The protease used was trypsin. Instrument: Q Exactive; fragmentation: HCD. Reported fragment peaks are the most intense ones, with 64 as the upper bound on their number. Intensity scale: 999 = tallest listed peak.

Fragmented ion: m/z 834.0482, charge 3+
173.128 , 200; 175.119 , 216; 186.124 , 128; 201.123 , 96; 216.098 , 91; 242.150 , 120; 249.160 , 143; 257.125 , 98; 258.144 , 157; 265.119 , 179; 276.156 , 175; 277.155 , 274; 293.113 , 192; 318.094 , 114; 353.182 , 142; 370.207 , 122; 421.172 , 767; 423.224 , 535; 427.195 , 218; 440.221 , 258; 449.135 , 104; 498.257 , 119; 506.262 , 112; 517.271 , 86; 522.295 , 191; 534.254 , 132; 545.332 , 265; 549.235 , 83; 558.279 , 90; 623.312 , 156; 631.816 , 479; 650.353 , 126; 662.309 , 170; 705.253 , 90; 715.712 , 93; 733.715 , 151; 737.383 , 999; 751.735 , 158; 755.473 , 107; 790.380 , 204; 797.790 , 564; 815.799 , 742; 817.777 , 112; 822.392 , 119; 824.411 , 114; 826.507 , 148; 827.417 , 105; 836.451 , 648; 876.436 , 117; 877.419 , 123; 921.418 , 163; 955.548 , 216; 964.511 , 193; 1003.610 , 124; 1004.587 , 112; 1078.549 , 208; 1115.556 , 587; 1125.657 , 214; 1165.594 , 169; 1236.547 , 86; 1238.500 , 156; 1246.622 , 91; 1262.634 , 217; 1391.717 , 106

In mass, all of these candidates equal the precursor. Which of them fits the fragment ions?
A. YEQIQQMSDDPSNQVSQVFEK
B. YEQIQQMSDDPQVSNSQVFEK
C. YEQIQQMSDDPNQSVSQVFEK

YEQIQQMSDDPSNQVSQVFEK, option A. b and y ion matches: 18 for A, 15 for B and 16 for C.

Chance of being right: 99%
Peaks accounted for:
276.156,y2+
423.224,y3+
522.295,y4+
650.353,y5+
737.383,y6+
836.451,y7+
964.511,y8+
1078.549,y9+
1165.594,y10+
1262.634,y11+
631.816,y11++
293.113,b2+
421.172,b3+
534.254,b4+
662.309,b5+
790.380,b6+
921.418,b7+
1238.500,b10+
258.144,y2-H2O+
623.312,y11-NH3++
265.119,a2+
506.262,a4+
216.098,internal-SQ
242.150,internal-QI
257.125,internal-QQ
318.094,internal-SDD
370.207,internal-QIQ
427.195,internal-PSNQ
449.135,internal-MSDD